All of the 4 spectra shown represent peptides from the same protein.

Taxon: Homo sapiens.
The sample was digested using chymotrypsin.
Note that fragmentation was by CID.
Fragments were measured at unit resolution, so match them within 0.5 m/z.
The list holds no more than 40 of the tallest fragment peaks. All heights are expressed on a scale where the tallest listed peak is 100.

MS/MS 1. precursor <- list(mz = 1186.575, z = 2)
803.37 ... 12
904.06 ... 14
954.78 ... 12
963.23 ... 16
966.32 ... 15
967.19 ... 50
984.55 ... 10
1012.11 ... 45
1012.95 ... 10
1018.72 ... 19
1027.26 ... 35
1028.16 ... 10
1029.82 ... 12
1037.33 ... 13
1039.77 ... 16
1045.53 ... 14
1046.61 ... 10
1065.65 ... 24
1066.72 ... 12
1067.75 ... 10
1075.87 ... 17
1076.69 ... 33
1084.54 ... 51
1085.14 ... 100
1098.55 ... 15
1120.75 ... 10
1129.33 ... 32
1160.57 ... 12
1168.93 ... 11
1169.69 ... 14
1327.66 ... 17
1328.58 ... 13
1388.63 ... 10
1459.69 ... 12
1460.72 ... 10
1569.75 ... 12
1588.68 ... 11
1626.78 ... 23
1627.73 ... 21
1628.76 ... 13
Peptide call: DKVQALEEANNDLENKIQDW (confidence 99%)
Identified fragments: 803.37 = y6+ | 963.23 = b17++ | 966.32 = b9-H2O+ | 984.55 = b9+ | 1027.26 = b18++ | 1045.53 = y8+ | 1046.61 = y8+ iso1 | 1084.54 = b19++ | 1098.55 = b10+ | 1129.33 = y19++ | 1160.57 = y9+ | 1327.66 = b12+ | 1328.58 = b12+ iso1 | 1388.63 = y11+ | 1459.69 = y12+ | 1460.72 = y12+ iso1 | 1569.75 = b14+ | 1588.68 = y13+

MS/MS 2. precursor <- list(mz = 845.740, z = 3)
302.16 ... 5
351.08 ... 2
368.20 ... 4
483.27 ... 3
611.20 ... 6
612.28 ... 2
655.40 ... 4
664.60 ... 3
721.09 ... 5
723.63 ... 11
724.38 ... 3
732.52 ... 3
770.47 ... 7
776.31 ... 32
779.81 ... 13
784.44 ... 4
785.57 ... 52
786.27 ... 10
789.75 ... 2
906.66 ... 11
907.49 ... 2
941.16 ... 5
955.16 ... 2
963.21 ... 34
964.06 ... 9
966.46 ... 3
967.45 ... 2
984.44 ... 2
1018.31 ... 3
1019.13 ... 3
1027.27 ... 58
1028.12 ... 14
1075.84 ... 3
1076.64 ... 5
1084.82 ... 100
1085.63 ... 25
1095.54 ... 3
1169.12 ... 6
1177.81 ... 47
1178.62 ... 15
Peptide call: DKVQALEEANNDLENKIQDWY (confidence 99%)
Identified fragments: 368.20 = y2+ | 483.27 = y3+ | 611.20 = y4+ | 612.28 = y4+ iso1 | 655.40 = b6+ | 664.60 = b12++ | 721.09 = b13++ | 723.63 = b19+++ | 724.38 = y5+ | 776.31 = y12++ | 784.44 = b7+ | 785.57 = b14++ | 906.66 = b16++ | 941.16 = y15++ | 963.21 = b17++ | 984.44 = b9+ | 1027.27 = b18++ | 1084.82 = b19++ | 1095.54 = y8+ | 1177.81 = b20++

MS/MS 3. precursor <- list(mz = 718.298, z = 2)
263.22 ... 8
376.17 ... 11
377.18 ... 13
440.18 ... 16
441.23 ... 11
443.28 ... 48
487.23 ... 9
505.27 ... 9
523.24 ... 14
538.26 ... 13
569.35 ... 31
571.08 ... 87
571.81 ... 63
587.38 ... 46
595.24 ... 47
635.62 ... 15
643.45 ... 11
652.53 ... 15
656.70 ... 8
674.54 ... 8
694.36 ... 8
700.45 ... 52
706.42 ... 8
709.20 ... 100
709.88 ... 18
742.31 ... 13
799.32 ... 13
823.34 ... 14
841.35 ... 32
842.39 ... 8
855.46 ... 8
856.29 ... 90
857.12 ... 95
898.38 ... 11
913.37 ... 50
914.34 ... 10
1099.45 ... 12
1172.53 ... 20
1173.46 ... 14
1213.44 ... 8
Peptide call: SSSGGFGGGFGGGSGGGF (confidence 99%)
Identified fragments: 263.22 = y3-NH3+ | 376.17 = b5+ | 505.27 = b6-H2O+ | 523.24 = b6+ | 538.26 = y7+ | 595.24 = y8+ | 694.36 = b9+ | 709.20 = precursor-H2O++ | 742.31 = y9+ | 799.32 = y10+ | 823.34 = b10-H2O+ | 841.35 = b10+ | 842.39 = b10+ iso1 | 856.29 = y11+ | 898.38 = b11+ | 913.37 = y12+ | 914.34 = y12+ iso1 | 1099.45 = b14+ | 1213.44 = b16+

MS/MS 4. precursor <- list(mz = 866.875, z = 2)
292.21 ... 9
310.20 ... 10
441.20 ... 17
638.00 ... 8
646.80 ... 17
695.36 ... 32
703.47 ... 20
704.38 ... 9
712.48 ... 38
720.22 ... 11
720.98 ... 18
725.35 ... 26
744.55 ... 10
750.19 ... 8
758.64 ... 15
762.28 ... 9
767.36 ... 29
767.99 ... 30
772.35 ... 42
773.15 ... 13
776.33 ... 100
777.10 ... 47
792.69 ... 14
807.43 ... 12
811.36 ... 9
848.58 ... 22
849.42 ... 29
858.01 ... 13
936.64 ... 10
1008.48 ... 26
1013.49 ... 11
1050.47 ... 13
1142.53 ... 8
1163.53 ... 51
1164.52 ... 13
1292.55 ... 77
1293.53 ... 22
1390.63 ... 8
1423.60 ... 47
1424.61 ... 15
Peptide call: DNLTM[Oxidation]EKSDLEMQY (confidence 99%)
Identified fragments: 292.21 = y2-H2O+ | 310.20 = y2+ | 441.20 = y3+ | 646.80 = b11++ | 712.48 = b12++ | 720.22 = b6+ | 776.33 = b13++ | 858.01 = precursor-H2O++ | 1013.49 = y8+ | 1050.47 = b9+ | 1142.53 = y9+ | 1163.53 = b10+ | 1164.52 = b10+ iso1 | 1292.55 = b11+ | 1293.53 = b11+ iso1 | 1390.63 = y11+ | 1423.60 = b12+ | 1424.61 = b12+ iso1

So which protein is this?
Keratin, type I cytoskeletal 9 (KRT9, P35527).

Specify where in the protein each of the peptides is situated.
SSSGGFGGGFGGGSGGGF (106-123), DKVQALEEANNDLENKIQDW (169-188), DKVQALEEANNDLENKIQDWY (169-189), DNLTMEKSDLEMQY (265-278).

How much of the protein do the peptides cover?
Coverage = 53/623 residues = 9%.